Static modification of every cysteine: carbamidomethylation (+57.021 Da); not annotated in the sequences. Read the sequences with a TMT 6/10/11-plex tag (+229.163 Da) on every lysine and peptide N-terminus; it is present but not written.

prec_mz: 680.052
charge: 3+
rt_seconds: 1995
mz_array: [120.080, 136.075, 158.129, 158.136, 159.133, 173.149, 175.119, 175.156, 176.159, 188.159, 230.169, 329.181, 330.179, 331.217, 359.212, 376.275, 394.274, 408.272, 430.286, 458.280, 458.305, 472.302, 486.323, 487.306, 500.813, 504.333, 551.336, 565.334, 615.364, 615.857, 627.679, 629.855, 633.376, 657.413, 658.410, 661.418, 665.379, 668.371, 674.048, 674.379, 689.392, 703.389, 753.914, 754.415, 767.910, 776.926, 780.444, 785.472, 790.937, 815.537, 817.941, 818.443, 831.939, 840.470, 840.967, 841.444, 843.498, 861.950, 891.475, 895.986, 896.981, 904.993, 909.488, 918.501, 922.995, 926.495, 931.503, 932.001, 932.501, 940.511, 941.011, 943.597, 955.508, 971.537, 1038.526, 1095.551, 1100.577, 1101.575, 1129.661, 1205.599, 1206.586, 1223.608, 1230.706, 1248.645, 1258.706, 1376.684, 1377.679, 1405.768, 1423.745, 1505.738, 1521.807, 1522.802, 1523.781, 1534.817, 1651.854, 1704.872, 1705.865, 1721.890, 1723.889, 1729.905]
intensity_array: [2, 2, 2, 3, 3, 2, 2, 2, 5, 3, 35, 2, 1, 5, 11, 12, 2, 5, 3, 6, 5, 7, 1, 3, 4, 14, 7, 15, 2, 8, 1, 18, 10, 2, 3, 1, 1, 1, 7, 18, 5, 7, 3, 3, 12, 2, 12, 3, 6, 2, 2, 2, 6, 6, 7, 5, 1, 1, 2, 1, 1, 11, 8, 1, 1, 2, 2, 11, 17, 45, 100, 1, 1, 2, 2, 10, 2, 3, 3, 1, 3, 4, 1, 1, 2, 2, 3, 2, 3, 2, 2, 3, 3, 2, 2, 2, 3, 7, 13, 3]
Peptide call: EVKQGEEFEQK 99%
Calculated monoisotopic mass: 2037.1351 Da | Matched intensity: 46% | Backbone bonds with an ion: 10 of 10 | Protein's organism: Mus musculus | Precursor neutral mass: 2037.134 Da | Order not fixed by the main ion series: none
What each peak is:
120.080 imm(F)
230.169 cleaved tag
331.217 a(1)
359.212 b(1)
376.275 y(1)
408.272 b(3)(2+)
430.286 a(2)
458.280 b(2)
472.302 b(4)(2+)
486.323 y(2)-18
487.306 y(2)-17
500.813 b(5)(2+)
504.333 y(2)
565.334 b(6)(2+)
615.364 y(3)-18
629.855 b(7)(2+)
633.376 y(3)
674.048 parent-18(3+)
674.379 parent-17(3+)
703.389 b(8)(2+)
767.910 b(9)(2+)
780.444 y(4)
790.937 y(9)(2+)
815.537 b(3)
831.939 b(10)(2+)
840.470 y(10)(2+)
840.967 y(10)(2+) M+1
891.475 y(5)-18
909.488 y(5)
943.597 b(4)
1038.526 y(6)
1095.551 y(7)
1129.661 b(6)
1205.599 y(8)-18
1206.586 y(8)-17
1223.608 y(8)
1230.706 a(7)
1258.706 b(7)
1405.768 b(8)
1534.817 b(9)

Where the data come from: Sample species: Mus musculus. Conditions of this sample: strain: C57BL/6N; sex: male and female mixed in TMT set. Proteolysis: trypsin. The fragmentation method was HCD, and the measurements were made on Orbitrap Exploris 240.